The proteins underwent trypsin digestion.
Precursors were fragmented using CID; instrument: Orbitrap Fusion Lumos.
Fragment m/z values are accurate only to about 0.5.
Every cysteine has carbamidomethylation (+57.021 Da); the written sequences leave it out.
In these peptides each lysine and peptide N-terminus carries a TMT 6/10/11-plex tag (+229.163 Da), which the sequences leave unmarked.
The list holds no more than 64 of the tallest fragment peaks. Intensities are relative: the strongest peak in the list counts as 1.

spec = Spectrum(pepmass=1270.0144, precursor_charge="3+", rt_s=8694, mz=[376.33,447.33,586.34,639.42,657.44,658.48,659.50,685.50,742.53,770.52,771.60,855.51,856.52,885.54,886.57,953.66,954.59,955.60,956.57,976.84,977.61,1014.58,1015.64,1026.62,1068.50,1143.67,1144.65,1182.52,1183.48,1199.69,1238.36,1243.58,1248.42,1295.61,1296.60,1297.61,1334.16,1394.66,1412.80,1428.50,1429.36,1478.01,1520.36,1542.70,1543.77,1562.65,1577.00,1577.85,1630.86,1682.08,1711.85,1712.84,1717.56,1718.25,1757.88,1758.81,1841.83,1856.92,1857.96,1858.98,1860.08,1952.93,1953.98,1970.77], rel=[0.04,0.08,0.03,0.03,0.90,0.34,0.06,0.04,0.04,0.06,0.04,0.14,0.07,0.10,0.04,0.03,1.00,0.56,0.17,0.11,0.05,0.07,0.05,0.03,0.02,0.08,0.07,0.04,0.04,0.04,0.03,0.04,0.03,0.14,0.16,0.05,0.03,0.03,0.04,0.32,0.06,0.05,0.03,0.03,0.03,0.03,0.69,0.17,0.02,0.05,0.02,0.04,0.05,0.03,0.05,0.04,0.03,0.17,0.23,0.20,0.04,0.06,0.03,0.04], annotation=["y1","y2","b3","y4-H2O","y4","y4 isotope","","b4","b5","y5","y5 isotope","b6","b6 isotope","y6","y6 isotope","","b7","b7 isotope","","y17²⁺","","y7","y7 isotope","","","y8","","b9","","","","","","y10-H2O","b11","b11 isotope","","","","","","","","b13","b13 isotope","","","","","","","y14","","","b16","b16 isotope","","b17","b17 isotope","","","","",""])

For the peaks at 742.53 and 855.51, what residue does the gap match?
For a gap of 112.98, the match is leucine or isoleucine (L/I), with residue mass 113.08.

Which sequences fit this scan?
IQDVGLVPMGGVM(+15.99)SGAVPAAAAQEAVEEDIPIAK (strong, 85%); else IQDVGLVPM(+15.99)GGVMSGAVPAAAAQEAVEEDIPIAK (very weak, 10%)
The site of the modification is ambiguous.

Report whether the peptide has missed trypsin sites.
Missed cleavages: none.

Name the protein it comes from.
Large ribosomal subunit protein bL12m (MRPL12, P52815), residues 92 to 125.

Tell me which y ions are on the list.
y1, y2, y4, y5, y6, y7, y8, y14 and y17.